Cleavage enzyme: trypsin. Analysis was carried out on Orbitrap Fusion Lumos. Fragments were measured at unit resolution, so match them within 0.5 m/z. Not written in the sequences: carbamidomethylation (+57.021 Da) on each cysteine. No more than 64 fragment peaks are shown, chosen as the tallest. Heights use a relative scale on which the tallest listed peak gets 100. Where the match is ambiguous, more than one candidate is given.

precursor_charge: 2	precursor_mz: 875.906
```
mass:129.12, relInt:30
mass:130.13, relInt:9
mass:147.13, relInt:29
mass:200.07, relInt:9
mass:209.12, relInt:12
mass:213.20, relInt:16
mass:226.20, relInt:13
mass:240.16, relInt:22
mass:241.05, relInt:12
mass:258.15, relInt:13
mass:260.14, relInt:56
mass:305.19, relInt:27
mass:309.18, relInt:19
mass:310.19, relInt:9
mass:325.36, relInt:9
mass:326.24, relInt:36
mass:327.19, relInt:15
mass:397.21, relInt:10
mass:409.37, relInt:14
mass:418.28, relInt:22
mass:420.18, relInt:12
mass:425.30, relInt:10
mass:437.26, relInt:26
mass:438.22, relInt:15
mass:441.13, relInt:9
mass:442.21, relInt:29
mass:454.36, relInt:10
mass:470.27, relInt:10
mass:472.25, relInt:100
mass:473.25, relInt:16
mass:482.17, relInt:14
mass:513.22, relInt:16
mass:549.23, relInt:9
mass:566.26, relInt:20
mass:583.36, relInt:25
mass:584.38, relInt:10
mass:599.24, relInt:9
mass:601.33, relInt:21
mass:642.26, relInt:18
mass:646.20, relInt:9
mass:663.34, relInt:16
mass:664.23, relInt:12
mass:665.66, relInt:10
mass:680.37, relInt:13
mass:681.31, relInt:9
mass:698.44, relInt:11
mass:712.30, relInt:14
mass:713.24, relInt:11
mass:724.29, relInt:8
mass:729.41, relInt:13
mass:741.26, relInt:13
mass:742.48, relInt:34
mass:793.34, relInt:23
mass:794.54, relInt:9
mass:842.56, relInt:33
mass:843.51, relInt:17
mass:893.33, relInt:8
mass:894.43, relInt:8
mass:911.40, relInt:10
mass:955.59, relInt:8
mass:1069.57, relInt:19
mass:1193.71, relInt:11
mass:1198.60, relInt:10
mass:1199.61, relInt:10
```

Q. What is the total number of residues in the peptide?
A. Length: 14 residues.

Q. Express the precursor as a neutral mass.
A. Using (m/z − 1.00728) × 2, the mass is 1749.797 Da.

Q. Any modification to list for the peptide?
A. Yes. Modification list: phosphorylation on S3.

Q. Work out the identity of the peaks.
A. 129.12 y1-18; 147.13 y1; 240.16 b2-18; 258.15 b2; 260.14 y2; 397.21 a3; 472.25 y4; 473.25 y4 13C; 601.33 y5; 712.30 y6-17; 729.41 y6; 842.56 y7; 843.51 y7 13C; 955.59 y8; 1069.57 y9; 1198.60 y10

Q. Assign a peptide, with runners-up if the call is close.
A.
- EQS[+79.9663]QENILQEPDLK - 0.99

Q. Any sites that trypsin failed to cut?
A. No missed cleavages.

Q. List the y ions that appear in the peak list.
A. y1, y2, y4, y5, y6, y7, y8, y9 and y10.

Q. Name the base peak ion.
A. m/z 472.25 is identified as y4, representing the last 4 residues (PDLK), charge 1+.

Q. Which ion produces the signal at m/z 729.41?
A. The identity of the m/z 729.41 peak is y6: the last 6 residues (QEPDLK), charge 1+.